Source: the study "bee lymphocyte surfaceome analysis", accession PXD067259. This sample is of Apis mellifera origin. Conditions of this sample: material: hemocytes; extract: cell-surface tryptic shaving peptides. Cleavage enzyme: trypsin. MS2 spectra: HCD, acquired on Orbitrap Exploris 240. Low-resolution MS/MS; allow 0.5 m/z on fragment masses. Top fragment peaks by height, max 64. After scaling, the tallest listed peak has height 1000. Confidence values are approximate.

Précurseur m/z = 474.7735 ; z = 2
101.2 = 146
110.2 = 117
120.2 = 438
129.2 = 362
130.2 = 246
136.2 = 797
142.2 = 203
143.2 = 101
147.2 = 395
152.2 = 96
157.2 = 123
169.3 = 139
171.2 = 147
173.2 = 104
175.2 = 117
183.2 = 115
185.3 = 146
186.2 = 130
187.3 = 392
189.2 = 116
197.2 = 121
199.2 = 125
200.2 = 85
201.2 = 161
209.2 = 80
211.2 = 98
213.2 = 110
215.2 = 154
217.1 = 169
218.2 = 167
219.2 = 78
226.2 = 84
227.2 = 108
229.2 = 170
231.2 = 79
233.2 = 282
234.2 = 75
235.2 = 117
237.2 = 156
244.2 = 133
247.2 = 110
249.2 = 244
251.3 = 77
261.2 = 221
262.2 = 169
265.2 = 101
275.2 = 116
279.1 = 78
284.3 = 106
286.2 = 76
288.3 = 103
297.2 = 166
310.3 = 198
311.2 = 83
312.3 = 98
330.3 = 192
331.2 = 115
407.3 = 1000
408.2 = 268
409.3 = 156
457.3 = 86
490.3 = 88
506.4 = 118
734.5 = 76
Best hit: LTDIVPYK (0.99)
Modifications: none
Chemical formula: C45H73N9O13
Mass error: -0.4 ppm
Protein match: acetyl-CoA C-acyltransferase (551775, A0A7M7RCD8)
Protein positions: 249-256
Organism: Apis mellifera
Neutral mass: 947.532 Da
Order taken from the database: L1-T2
Fragment matches: 129.2 (y1-18); 136.2 (immonium Y); 147.2 (y1); 187.3 (a2); 197.2 (b2-18); 215.2 (b2); 310.3 (y2); 312.3 (b3-18); 330.3 (b3); 407.3 (y3); 408.2 (y3+i); 506.4 (y4); 734.5 (y6)